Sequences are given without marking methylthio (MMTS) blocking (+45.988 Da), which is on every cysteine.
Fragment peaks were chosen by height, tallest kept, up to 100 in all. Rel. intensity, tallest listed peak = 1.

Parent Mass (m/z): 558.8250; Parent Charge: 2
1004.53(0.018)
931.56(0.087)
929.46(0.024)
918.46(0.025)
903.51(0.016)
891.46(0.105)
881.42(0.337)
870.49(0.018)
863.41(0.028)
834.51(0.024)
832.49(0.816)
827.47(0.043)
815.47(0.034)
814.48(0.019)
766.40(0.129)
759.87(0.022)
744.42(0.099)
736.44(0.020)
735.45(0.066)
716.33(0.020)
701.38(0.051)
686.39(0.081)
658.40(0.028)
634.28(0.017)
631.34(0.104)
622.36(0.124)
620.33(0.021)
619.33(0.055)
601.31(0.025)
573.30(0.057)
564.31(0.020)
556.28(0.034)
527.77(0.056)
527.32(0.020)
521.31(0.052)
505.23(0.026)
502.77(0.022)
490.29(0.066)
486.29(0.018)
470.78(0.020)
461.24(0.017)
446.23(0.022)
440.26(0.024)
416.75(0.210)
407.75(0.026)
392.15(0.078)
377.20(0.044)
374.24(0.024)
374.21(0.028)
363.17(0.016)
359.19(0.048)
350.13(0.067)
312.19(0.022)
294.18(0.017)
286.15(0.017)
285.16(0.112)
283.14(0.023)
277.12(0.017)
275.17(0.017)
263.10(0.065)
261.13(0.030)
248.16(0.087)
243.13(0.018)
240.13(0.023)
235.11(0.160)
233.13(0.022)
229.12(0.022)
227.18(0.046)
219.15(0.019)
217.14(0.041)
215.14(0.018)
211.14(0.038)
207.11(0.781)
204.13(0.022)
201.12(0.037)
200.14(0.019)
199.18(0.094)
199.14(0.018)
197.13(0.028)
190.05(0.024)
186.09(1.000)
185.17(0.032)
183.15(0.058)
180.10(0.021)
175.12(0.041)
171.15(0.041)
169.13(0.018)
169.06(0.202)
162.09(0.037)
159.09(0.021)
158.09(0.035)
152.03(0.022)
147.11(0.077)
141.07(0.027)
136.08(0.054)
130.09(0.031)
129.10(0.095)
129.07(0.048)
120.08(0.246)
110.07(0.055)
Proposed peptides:
- GQVPLTFNIK (near certain)
Chemical formula: C52H85N13O14 | Theoretical neutral mass: 1115.6339 Da | Precursor error: +1.4 ppm | Intensity explained: 48% | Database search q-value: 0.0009 | Neutral mass: 1115.635 Da
Ions assigned: 120.08 (immonium F), 129.10 (y1-18), 130.09 (y1-17), 147.11 (y1), 158.09 (a2), 169.06 (b2-17), 169.13 (internal VP-28), 183.15 (internal PL-28), 186.09 (b2), 197.13 (internal VP), 211.14 (internal PL), 215.14 (internal LT), 285.16 (b3), 294.18 (internal PLT-18), 312.19 (internal PLT), 363.17 (internal TFN), 374.24 (y3), 407.75 (y7-18(2+)), 416.75 (y7(2+)), 521.31 (y4), 573.30 (internal PLTFN), 622.36 (y5), 686.39 (internal PLTFNI), 735.45 (y6), 814.48 (y7-18), 815.47 (y7-17), 832.49 (y7), 931.56 (y8)
Further peaks fit a co-eluting peptide: ILM(+15.99)LGLDAAGK/2 at m/z 559.32, with 204.13 (y2), 227.18 (b2), 275.17 (y3), 374.21 (b3), 461.24 (y5), 631.34 (y7), 744.42 (y8), 891.46 (y9)

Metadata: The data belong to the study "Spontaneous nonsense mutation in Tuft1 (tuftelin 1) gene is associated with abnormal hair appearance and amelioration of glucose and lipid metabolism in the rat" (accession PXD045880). The sample derives from Rattus norvegicus. Experimental condition: strain: BXH6 recombinant inbred; material: liver; genotype: Tuft1 nonsense mutant. The sample was digested using trypsin. The instrument was Orbitrap Exploris 480, and the fragmentation method was HCD.